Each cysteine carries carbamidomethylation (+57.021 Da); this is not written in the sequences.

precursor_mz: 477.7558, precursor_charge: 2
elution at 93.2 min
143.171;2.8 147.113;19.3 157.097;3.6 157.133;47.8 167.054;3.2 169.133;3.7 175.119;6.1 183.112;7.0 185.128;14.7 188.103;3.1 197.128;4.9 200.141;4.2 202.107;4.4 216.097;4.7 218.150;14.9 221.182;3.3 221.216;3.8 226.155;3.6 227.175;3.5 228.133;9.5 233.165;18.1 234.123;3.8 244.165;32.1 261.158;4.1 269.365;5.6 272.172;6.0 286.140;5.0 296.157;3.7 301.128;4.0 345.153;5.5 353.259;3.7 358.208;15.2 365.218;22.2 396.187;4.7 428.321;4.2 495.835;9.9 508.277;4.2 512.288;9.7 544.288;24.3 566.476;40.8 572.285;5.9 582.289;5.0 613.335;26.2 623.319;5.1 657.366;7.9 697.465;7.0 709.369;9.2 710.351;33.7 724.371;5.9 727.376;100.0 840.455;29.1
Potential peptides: {"[+43.0058]-AINTFFAK": "99%"}
Modified residues: carbamylation on the N-terminus
Formula: C45H67N11O12
Theoretical neutral mass: 953.4971 Da
Intensity explained: 46%
Protein's organism: Homo sapiens
Order not shown by the fragments: none
Ion assignments: {"147.113": "y1", "188.103": "internal NT-CO", "200.141": "a2", "216.097": "internal NT", "218.150": "y2", "228.133": "b2", "365.218": "y3", "512.288": "y4", "572.285": "b5-H2O", "613.335": "y5", "709.369": "y6-H2O", "710.351": "y6-NH3", "727.376": "y6", "840.455": "y7"}

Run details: The sample under study is from Homo sapiens. Conditions of this sample: strain: NB4; material: cells; medium: RPMI-1640; method: label-free nanoLC-MS/MS, Q Exactive, Top10 HCD. Digestion enzyme: trypsin. Fragmentation was done with HCD.